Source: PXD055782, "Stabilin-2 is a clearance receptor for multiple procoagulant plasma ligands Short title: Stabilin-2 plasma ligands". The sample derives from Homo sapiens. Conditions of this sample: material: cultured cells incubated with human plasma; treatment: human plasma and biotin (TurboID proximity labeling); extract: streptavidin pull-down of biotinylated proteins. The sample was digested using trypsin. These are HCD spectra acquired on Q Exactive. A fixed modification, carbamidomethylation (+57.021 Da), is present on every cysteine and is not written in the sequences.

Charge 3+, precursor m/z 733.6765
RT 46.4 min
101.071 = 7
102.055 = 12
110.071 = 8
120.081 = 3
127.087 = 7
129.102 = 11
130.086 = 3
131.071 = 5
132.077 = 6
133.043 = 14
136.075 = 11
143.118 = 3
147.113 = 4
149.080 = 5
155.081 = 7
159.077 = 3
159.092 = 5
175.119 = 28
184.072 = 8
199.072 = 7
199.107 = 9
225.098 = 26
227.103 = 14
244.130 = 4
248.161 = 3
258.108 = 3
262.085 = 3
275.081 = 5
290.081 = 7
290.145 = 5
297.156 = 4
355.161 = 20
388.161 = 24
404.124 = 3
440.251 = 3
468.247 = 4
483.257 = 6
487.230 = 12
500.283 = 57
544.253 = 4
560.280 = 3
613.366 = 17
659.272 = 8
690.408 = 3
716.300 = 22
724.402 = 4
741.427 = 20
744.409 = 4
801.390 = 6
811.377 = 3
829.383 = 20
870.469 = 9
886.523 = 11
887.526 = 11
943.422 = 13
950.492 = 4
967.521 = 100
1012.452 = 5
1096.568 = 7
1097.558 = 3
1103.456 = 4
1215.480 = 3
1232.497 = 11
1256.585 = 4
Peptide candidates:
#1 SHYVGDGLNCEPEQLPIDR, almost certain
Mods: only the fixed ones
Chemical formula: C93H143N27O33S
Error: +0.7 ppm
Matched intensity: 80%
Cleavages seen: 16 of 18
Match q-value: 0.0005
Source protein: Stabilin-2 (STAB2, Q8WWQ8)
Location: 2155-2173
Species: Homo sapiens
Residues whose order the peaks leave open: S1-H2, P16-I17
Assignments:
Imm-Q: 101.071
Imm-E: 102.055
Imm-H: 110.071
Imm-C(cam): 133.043
Imm-Y: 136.075
y1: 175.119
internal EP-CO: 199.107
b2: 225.098
internal EP: 227.103
internal EQ: 258.108
internal CE-CO: 262.085
internal NC: 275.081
internal CE: 290.081
y2: 290.145
internal PEQ: 355.161
b3: 388.161
internal NCE: 404.124
internal PEQL: 468.247
y4-NH3: 483.257
b4: 487.230
y4: 500.283
b5: 544.253
y5: 613.366
b6: 659.272
b7: 716.300
y6-NH3: 724.402
y6: 741.427
a8: 801.390
b8-H2O: 811.377
b8: 829.383
y7: 870.469
b9: 943.422
y8-NH3: 950.492
y8: 967.521
y9: 1096.568
b10: 1103.456
b11-NH3: 1215.480
b11: 1232.497
y10: 1256.585